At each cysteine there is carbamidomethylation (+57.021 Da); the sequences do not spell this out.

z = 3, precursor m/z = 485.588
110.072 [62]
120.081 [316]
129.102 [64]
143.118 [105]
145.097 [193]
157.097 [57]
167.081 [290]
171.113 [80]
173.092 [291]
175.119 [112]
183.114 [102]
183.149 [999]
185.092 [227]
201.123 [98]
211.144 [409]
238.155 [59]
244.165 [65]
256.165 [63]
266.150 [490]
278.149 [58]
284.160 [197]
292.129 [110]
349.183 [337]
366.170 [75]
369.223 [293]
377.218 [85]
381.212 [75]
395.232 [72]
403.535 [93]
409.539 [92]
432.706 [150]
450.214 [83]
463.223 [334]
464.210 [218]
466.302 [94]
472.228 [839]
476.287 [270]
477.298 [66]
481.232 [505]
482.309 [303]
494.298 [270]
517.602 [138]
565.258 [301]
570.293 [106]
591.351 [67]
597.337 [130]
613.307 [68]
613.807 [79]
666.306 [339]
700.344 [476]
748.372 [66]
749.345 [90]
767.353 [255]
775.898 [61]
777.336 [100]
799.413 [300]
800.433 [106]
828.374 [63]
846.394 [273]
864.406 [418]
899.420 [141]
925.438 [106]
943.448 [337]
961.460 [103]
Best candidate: PLPSVPPTTTN[+0.9840]SSR
Match confidence: 99%
Mods: deamidation on N11; Formula: C62H103N17O23; Explained intensity: 62%; Bond coverage: 10 of 13; Protein: Mucin-20 (MUC20, Q8N307); Precursor neutral mass: 1453.742 Da
What each peak is: 157.097 int. PS-CO, 167.081 int. PS-H2O, 175.119 y_1, 183.149 a_2, 185.092 int. PS, 211.144 b_2, 266.150 int. PSV-H2O, 284.160 int. PSV, 349.183 y_3, 377.218 b_4-H2O, 381.212 int. PSVP, 395.232 b_4, 432.706 y_8^2+, 464.210 y_4, 466.302 a_5, 472.228 y_9-H2O^2+, 476.287 b_5-H2O, 481.232 y_9^2+, 494.298 b_5, 565.258 y_5, 591.351 b_6, 613.807 y_12-H2O^2+, 666.306 y_6, 749.345 y_7-H2O, 767.353 y_7, 846.394 y_8-H2O, 864.406 y_8, 943.448 y_9-H2O, 961.460 y_9

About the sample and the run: Sample: Homo sapiens. Ion dissociation was performed by HCD.